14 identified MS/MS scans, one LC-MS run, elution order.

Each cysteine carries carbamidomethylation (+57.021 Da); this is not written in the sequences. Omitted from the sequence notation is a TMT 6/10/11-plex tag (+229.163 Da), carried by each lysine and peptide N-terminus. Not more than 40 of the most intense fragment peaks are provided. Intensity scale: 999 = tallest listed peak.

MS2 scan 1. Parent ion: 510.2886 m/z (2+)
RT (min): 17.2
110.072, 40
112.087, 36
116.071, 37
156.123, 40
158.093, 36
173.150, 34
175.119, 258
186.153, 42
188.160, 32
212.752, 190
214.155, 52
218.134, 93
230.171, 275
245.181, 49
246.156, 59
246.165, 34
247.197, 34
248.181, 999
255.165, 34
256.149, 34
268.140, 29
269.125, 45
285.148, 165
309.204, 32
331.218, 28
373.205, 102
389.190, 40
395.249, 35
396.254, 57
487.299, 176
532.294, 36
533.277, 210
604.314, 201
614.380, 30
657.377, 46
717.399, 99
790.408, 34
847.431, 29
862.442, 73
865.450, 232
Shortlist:
1. TSDAIQR (98%)
Monoisotopic mass: 1018.5610 Da | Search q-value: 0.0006 | Precursor neutral mass: 1018.563 Da | Residues whose order the peaks leave open: S2-D3
What each peak is:
- y(1), 175.119
- y(4), 487.299
- b(1), 331.218
- b(3), 533.277
- b(4), 604.314
- b(5), 717.399
- y(1)-NH3, 158.093
- imm(R-NH3), 112.087
- tag ion, 230.171

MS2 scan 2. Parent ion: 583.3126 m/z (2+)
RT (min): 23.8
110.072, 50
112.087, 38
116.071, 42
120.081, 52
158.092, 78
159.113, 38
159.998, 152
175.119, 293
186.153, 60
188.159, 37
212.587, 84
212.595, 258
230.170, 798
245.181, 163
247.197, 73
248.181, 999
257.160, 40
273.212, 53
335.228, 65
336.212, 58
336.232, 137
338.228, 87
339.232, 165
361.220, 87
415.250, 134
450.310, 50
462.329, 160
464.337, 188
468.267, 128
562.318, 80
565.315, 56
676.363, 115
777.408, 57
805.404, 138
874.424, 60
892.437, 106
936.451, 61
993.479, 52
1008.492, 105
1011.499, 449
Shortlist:
1. GQFNESVR (99%)
Monoisotopic mass: 1164.6090 Da | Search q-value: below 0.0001 | Precursor neutral mass: 1164.611 Da | Residues whose order the peaks leave open: G1-Q2
What each peak is:
- y(1), 175.119
- y(3), 361.220
- b(2), 415.250
- b(3), 562.318
- b(4), 676.363
- b(5), 805.404
- b(6), 892.437
- y(1)-NH3, 158.092
- y(2)-NH3, 257.160
- b(6)-H2O, 874.424
- a(5), 777.408
- imm(R-NH3), 112.087
- imm(F), 120.081
- tag ion, 230.170

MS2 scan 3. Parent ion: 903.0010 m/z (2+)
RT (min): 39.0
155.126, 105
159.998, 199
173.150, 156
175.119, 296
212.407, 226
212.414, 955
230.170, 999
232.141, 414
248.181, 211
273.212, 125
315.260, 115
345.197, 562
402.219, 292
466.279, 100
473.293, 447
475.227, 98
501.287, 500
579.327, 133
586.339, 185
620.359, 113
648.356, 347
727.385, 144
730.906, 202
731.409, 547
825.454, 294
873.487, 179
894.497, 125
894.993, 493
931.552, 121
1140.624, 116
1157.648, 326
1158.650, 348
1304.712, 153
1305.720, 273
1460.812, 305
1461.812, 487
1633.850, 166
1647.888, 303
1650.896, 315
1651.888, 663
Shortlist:
1. DGVFPEKVNEGR (99%)
Monoisotopic mass: 1803.9885 Da | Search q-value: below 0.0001 | Precursor neutral mass: 1803.987 Da | Residues whose order the peaks leave open: P5-E6, K7-V8, N9-E10
What each peak is:
- y(1), 175.119
- y(2), 232.141
- y(4), 475.227
- y(6), 931.552
- y(6)++, 466.279
- y(8), 1157.648
- y(8)++, 579.327
- y(9), 1304.712
- y(11), 1460.812
- y(11)++, 730.906
- b(1), 345.197
- b(2), 402.219
- b(3), 501.287
- b(4), 648.356
- y(8)-NH3, 1140.624
- a(3), 473.293
- a(4), 620.359
- precursor-NH3++, 894.497
- tag ion, 230.170
- y(8) 13C, 1158.650
- y(11) 13C, 1461.812

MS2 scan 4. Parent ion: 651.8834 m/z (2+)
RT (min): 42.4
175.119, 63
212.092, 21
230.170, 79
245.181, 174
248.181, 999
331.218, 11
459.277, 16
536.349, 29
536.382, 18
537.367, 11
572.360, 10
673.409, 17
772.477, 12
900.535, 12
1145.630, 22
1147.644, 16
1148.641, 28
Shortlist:
1. TQITVQLDR (90%)
Monoisotopic mass: 1301.7506 Da | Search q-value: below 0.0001 | Precursor neutral mass: 1301.752 Da | Residues whose order the peaks leave open: L7-D8
What each peak is:
- y(1), 175.119
- b(1), 331.218
- b(2), 459.277
- b(3), 572.360
- b(4), 673.409
- b(5), 772.477
- b(6), 900.535
- tag ion, 230.170

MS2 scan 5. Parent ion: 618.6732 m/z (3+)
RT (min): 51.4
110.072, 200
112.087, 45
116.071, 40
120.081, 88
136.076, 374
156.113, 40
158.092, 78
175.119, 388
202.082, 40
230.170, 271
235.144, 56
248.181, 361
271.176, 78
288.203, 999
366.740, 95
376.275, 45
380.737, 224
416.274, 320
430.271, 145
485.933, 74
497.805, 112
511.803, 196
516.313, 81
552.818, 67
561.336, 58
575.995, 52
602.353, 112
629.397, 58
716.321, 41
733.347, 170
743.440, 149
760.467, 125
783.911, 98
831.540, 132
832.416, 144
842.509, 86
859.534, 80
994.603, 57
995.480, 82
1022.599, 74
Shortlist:
1. RFLNVYVNSEDIR (99%)
Monoisotopic mass: 1852.9998 Da | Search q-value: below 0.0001 | Precursor neutral mass: 1852.998 Da | Residues whose order the peaks leave open: R1-N4, N8-D11
What each peak is:
- y(1), 175.119
- y(2), 288.203
- y(6), 733.347
- y(7), 832.416
- y(8), 995.480
- b(4), 760.467
- b(4)++, 380.737
- b(5), 859.534
- b(5)++, 430.271
- b(6), 1022.599
- b(6)++, 511.803
- b(7)++, 561.336
- b(11)++, 783.911
- y(1)-NH3, 158.092
- y(2)-NH3, 271.176
- y(6)-NH3, 716.321
- b(2)-NH3, 516.313
- b(3)-NH3, 629.397
- b(4)-NH3, 743.440
- b(5)-NH3, 842.509
- a(5), 831.540
- a(6), 994.603
- internal NS, 202.082
- imm(R-NH3), 112.087
- imm(F), 120.081
- imm(Y), 136.076
- tag ion, 230.170

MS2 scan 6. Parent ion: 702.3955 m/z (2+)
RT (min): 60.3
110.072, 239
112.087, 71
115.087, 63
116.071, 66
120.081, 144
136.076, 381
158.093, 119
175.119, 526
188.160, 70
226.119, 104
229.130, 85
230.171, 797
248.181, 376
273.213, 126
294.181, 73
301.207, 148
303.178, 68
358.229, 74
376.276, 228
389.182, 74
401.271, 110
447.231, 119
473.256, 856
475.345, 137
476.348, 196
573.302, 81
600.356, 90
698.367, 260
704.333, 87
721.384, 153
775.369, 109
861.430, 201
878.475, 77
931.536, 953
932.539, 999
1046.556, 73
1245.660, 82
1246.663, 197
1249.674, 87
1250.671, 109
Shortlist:
1. AGDPGAYLALAR (99%)
Monoisotopic mass: 1402.7772 Da | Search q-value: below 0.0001 | Precursor neutral mass: 1402.776 Da | Residues whose order the peaks leave open: P4-A6, L8-A11
What each peak is:
- y(1), 175.119
- y(9), 931.536
- y(10), 1046.556
- b(1), 301.207
- b(2), 358.229
- b(3), 473.256
- b(6), 698.367
- b(7), 861.430
- y(1)-NH3, 158.093
- y(2)-NH3, 229.130
- a(1), 273.213
- internal PGA, 226.119
- internal PGAY, 389.182
- internal PGAYLA, 573.302
- imm(R-NH3), 112.087
- imm(Y), 136.076
- tag ion, 230.171
- y(9) 13C, 932.539

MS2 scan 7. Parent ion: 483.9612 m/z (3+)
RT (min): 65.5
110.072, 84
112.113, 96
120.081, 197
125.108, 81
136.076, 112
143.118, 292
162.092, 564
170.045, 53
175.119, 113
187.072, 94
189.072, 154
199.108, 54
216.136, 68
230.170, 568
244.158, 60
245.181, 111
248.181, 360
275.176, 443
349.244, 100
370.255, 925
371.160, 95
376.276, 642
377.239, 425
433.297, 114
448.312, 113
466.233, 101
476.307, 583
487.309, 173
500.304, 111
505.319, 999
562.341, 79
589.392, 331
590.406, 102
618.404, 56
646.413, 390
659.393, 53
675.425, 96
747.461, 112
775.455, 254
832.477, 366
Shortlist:
1. FVLGEGIEK (99%)
Monoisotopic mass: 1448.8645 Da | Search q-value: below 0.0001 | Precursor neutral mass: 1448.862 Da | Residues whose order the peaks leave open: none
What each peak is:
- y(1), 376.276
- y(2), 505.319
- y(3), 618.404
- y(4), 675.425
- b(1), 377.239
- b(2), 476.307
- b(3), 589.392
- b(4), 646.413
- b(5), 775.455
- b(6), 832.477
- y(2)-H2O, 487.309
- y(2)-H2O++, 244.158
- a(1), 349.244
- a(2), 448.312
- a(5), 747.461
- internal GE, 187.072
- imm(F), 120.081
- tag ion, 230.170

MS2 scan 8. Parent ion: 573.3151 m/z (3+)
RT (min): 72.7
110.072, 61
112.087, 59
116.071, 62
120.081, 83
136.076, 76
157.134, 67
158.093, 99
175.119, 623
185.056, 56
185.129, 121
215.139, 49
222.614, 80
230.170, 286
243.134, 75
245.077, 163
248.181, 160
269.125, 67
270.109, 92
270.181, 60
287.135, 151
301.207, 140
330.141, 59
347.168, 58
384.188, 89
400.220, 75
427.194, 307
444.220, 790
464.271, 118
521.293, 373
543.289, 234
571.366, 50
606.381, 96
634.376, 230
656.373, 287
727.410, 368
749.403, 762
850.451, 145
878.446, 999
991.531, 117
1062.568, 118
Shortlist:
1. AYGIDEIALVPGDR (99%)
Monoisotopic mass: 1716.9249 Da | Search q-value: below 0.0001 | Precursor neutral mass: 1716.923 Da | Residues whose order the peaks leave open: G12-D13
What each peak is:
- y(1), 175.119
- y(3), 347.168
- y(4), 444.220
- y(4)++, 222.614
- y(5), 543.289
- y(6), 656.373
- y(7), 727.410
- b(1), 301.207
- b(2), 464.271
- b(3), 521.293
- b(4), 634.376
- b(5), 749.403
- b(6), 878.446
- b(7), 991.531
- b(8), 1062.568
- y(1)-NH3, 158.093
- y(3)-NH3, 330.141
- y(4)-NH3, 427.194
- a(4), 606.381
- a(6), 850.451
- internal IA-CO, 157.134
- internal IA, 185.129
- internal EI-CO, 215.139
- internal EI, 243.134
- internal DE, 245.077
- internal PGD, 270.109
- imm(R-NH3), 112.087
- imm(Y), 136.076
- tag ion, 230.170

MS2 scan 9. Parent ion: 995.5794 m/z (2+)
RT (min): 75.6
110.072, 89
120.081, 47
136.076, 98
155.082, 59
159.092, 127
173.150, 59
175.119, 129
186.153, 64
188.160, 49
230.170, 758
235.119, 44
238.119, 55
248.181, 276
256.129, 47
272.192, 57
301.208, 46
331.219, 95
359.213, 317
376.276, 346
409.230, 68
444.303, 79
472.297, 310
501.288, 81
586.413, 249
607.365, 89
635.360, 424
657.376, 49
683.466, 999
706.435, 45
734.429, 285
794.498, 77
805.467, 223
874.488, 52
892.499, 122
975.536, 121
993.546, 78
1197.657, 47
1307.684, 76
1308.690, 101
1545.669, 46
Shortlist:
1. ELYVASTWQPPIK (99%)
Monoisotopic mass: 1989.1341 Da | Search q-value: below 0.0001 | Precursor neutral mass: 1989.144 Da | Residues whose order the peaks leave open: W8-Q9, P11-I12
What each peak is:
- y(1), 376.276
- y(3), 586.413
- y(4), 683.466
- b(1), 359.213
- b(2), 472.297
- b(3), 635.360
- b(4), 734.429
- b(5), 805.467
- b(6), 892.499
- b(7), 993.546
- b(9), 1307.684
- y(5)-NH3, 794.498
- b(6)-H2O, 874.488
- b(7)-H2O, 975.536
- a(1), 331.219
- a(2), 444.303
- a(3), 607.365
- a(4), 706.435
- imm(Y), 136.076
- imm(W), 159.092
- tag ion, 230.170
- b(9) 13C, 1308.690

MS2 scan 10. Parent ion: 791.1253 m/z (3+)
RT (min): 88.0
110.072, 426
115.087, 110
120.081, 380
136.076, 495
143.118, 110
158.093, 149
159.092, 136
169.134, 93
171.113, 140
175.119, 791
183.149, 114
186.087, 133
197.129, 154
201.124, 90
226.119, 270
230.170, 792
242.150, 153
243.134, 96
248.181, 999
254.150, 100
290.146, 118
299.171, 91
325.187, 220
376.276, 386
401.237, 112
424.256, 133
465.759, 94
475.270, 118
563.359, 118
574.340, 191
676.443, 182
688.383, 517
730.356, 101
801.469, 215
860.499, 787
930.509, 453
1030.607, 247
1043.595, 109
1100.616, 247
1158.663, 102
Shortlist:
1. SGTVNLELGLQGIPQVVVYR (99%)
Monoisotopic mass: 2370.3474 Da | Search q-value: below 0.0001 | Precursor neutral mass: 2370.354 Da | Residues whose order the peaks leave open: S1-T3, G12-I13, P14-Y19
What each peak is:
- y(1), 175.119
- y(7), 860.499
- y(9), 1030.607
- y(10), 1158.663
- b(3), 475.270
- b(4), 574.340
- b(5), 688.383
- b(6), 801.469
- b(7), 930.509
- b(8), 1043.595
- b(9), 1100.616
- y(1)-NH3, 158.093
- internal LG-CO, 143.118
- internal LG, 171.113
- internal QG, 186.087
- internal TV, 201.124
- internal PQ, 226.119
- internal LQ, 242.150
- internal LE, 243.134
- internal GLQ, 299.171
- internal PQV, 325.187
- internal PQVV, 424.256
- imm(Y), 136.076
- tag ion, 230.170

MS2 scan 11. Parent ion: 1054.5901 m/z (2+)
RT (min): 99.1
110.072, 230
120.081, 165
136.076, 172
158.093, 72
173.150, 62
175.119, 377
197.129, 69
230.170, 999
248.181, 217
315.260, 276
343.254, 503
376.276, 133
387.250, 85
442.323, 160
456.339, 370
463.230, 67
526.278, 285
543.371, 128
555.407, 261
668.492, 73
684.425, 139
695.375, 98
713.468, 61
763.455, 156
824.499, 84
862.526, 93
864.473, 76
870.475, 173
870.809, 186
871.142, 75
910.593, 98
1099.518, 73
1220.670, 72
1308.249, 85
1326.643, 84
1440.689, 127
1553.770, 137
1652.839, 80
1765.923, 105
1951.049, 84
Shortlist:
1. LLVLNGAVSQATADFFGR (99%)
Monoisotopic mass: 2107.1629 Da | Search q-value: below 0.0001 | Precursor neutral mass: 2107.166 Da | Residues whose order the peaks leave open: G6-A7, S9-D14, F15-G17
What each peak is:
- y(1), 175.119
- y(4), 526.278
- y(10), 1099.518
- y(13), 1326.643
- y(14), 1440.689
- y(15), 1553.770
- y(16), 1652.839
- y(17), 1765.923
- b(1), 343.254
- b(2), 456.339
- b(3), 555.407
- b(4), 668.492
- b(7), 910.593
- y(1)-NH3, 158.093
- a(1), 315.260
- imm(F), 120.081
- tag ion, 230.170

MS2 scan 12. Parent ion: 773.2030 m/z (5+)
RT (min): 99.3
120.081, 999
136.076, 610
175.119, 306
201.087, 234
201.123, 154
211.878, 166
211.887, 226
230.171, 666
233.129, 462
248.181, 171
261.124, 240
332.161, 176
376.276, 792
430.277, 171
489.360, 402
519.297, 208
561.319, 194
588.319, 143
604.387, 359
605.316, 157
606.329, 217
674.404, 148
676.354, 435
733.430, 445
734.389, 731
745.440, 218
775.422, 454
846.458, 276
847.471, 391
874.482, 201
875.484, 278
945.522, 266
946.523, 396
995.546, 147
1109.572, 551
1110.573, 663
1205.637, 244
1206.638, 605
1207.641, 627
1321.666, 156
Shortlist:
1. M(ox)VEAVAETDEALLDKYFEDGDLSIEDIK (90%)
Monoisotopic mass: 3860.9738 Da | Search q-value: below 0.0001 | Precursor neutral mass: 3860.979 Da | Residues whose order the peaks leave open: M1-E3, E7-I24
What each peak is:
- y(1), 376.276
- y(2), 489.360
- y(3), 604.387
- y(4), 733.430
- b(3), 605.316
- b(4), 676.354
- b(5), 775.422
- b(6), 846.458
- imm(F), 120.081
- imm(Y), 136.076
- tag ion, 230.171
Further peaks fit a co-eluting peptide: TSTSQLFDPYAEALMAIAR, 3+, precursor 772.07. Ions: y(1) 175.119, y(4) 430.277, b(3) 519.297, y(5) 561.319, b(4) 606.329, y(6) 674.404, b(5) 734.389, y(7) 745.440, b(6) 847.471, y(8) 874.482, y(9) 945.522, b(8) 1109.572, y(11) 1205.637

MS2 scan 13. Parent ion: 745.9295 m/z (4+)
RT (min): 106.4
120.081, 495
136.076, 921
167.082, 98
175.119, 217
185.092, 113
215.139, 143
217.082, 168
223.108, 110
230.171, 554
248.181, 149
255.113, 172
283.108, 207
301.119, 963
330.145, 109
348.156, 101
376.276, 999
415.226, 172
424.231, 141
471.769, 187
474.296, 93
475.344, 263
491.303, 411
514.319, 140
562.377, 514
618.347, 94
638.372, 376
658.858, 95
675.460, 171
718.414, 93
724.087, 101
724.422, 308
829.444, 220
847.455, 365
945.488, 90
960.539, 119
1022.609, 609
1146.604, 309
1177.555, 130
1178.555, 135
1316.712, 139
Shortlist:
1. LMSGQTLADLGITSELVPSYLSVK (90%)
Monoisotopic mass: 2979.6608 Da | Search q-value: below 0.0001 | Precursor neutral mass: 2979.689 Da | Residues whose order the peaks leave open: L1-M2, S3-G4, Q5-T6, A8-D9, L10-G11, I12-V17, P18-Y20
What each peak is:
- y(1), 376.276
- y(2), 475.344
- y(3), 562.377
- y(4), 675.460
- y(7), 1022.609
- b(2), 474.296
- b(4), 618.347
- b(6), 847.455
- b(7), 960.539
- b(9), 1146.604
- b(11), 1316.712
- b(6)-H2O, 829.444
- internal PS-H2O, 167.082
- internal PS, 185.092
- internal TL, 215.139
- internal SE, 217.082
- internal PSY-H2O, 330.145
- internal PSY, 348.156
- imm(Y), 136.076
- tag ion, 230.171

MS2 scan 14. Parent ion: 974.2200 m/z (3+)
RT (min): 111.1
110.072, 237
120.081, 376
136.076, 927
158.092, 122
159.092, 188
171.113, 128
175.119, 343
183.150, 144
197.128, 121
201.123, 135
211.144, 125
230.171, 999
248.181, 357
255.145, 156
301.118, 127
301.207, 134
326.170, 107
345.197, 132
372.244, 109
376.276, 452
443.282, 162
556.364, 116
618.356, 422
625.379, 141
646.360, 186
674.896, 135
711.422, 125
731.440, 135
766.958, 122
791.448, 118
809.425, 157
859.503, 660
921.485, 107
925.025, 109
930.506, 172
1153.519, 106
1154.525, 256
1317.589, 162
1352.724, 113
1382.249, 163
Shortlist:
1. AAALNGWIDEERVVLETLTSFK (90%)
Monoisotopic mass: 2919.6112 Da | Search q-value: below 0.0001 | Precursor neutral mass: 2919.638 Da | Residues whose order the peaks leave open: N5-L18, T19-F21
What each peak is:
- y(1), 376.276
- y(4), 711.422
- b(1), 301.207
- b(2), 372.244
- b(3), 443.282
- b(4), 556.364
- y(10)-NH3++, 674.896
- imm(F), 120.081
- imm(W), 159.092
- tag ion, 230.171

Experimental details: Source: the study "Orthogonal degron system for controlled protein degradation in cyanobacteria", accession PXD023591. organism=Synechococcus elongatus PCC 7942 = FACHB-805. Acetone precipitation, TFE-assisted reduction/alkylation, trypsin/LysC digestion, C18 StageTip cleanup, TMT labelling and pooling; nanoLC C18 125-min gradient on Q Exactive HF-X, top-15 HCD DDA. Sample conditions: strain: PCC 7942; method: TMT labelling, nanoLC-MS/MS Q Exactive HF-X, HCD DDA; mixed conditions: uninduced, 2 h induced, 4 h induced degron system (3 replicates each). Protease: trypsin.